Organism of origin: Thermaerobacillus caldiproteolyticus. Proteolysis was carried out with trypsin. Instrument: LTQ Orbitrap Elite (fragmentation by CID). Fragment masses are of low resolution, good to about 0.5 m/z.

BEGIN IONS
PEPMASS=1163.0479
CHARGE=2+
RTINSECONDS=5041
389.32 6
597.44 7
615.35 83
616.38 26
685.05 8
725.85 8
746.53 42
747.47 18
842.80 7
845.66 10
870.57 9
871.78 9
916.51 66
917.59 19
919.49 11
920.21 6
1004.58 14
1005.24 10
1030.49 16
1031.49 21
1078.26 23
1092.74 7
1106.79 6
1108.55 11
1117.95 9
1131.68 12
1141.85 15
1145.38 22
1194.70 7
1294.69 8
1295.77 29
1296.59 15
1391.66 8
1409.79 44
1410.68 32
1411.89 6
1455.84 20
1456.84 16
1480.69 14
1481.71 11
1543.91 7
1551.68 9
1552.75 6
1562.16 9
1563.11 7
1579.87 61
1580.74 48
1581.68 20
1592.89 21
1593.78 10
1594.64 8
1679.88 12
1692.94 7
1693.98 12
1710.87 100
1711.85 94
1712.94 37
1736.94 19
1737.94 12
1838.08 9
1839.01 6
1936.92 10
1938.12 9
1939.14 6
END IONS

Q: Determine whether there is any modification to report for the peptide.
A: Yes, this peptide has carbamidomethylation on C10.

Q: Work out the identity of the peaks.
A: 389.32 y3, 597.44 y5-H2O, 615.35 y5, 616.38 y5 M+1, 746.53 y6, 747.47 y6 M+1, 845.66 y7, 870.57 b9, 916.51 y8, 917.59 y8 M+1, 919.49 y16++, 1004.58 y18++, 1030.49 b10, 1078.26 y19++, 1106.79 y20++, 1131.68 b11, 1194.70 y10, 1294.69 b12, 1295.77 y11, 1296.59 y11 M+1, 1391.66 b13-H2O, 1409.79 b13, 1410.68 b13 M+1, 1455.84 y12, 1456.84 y12 M+1, 1480.69 b14, 1481.71 b14 M+1, 1579.87 b15, 1580.74 b15 M+1, 1592.89 y13, 1593.78 y13 M+1, 1679.88 y14, 1692.94 b16-H2O, 1710.87 b16, 1711.85 b16 M+1, 1736.94 y15, 1737.94 y15 M+1, 1838.08 y16, 1839.01 y16 M+1, 1936.92 b18, 1938.12 b18 M+1

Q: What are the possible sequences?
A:
- IGFGLTGSHC(+57.02)TYDAVMPEIEK, 99%

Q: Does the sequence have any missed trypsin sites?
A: None present.

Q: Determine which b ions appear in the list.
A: b9, b10, b11, b12, b13, b14, b15, b16 and b18.

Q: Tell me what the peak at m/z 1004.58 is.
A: The peak at m/z 1004.58 is assigned to y18++, which represents the last 18 residues (GLTGSHCTYDAVMPEIEK), charge 2+.